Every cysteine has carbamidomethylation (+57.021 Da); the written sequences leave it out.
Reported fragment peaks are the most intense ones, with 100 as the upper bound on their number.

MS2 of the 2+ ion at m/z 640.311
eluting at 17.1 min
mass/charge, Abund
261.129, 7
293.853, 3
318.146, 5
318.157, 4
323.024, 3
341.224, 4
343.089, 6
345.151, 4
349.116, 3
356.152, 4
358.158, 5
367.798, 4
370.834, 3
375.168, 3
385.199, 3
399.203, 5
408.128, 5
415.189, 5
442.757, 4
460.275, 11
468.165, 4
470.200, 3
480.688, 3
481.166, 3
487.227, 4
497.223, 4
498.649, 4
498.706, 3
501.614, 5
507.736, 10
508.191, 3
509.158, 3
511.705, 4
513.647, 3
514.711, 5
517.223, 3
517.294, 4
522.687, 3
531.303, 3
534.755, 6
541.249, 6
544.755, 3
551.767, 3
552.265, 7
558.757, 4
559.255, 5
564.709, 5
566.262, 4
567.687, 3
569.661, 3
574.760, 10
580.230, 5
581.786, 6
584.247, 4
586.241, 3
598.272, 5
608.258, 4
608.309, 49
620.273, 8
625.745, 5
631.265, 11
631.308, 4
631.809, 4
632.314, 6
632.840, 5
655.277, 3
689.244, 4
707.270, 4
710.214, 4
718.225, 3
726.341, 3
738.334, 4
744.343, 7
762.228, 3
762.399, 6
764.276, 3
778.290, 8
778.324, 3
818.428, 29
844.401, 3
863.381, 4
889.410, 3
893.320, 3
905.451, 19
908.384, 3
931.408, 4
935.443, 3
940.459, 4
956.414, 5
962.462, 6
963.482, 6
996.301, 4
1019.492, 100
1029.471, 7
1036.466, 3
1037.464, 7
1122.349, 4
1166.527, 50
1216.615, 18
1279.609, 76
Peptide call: IM(ox)GGSGTEAALEK (secure, 99%)
Molecular formula: C52H90N14O21S | Cleavages seen: 8 of 12 | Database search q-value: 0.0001 | Measured neutral mass: 1278.607 Da
Peaks accounted for: [(460.275, "y4"), (531.303, "y5 +A"), (818.428, "y8 +GTE"), (905.451, "y9 +S"), (962.462, "y10 +G"), (1019.492, "y11 +G"), (1166.527, "y12 +M(ox)"), (261.129, "b2 +IM(ox)"), (318.146, "b3 +G"), (375.168, "b4 +G"), (620.273, "b7 +SGT"), (574.760, "y12-H2O 2+"), (608.309, "prec-CH4SO 2+"), (631.308, "prec-H2O 2+"), (1279.609, "prec"), (349.116, "internal M(ox)GGS"), (631.809, "prec-H2O 2+ isotope"), (632.314, "prec-H2O 2+ 2nd isotope")]

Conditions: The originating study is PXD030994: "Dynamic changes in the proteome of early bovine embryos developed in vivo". The sample originates from Bos taurus. Sample conditions: strain: Holstein (donor dams); material: pooled embryos; setting: developed in vivo; time: blastocyst. The protease used was trypsin. The instrument used was timsTOF Pro.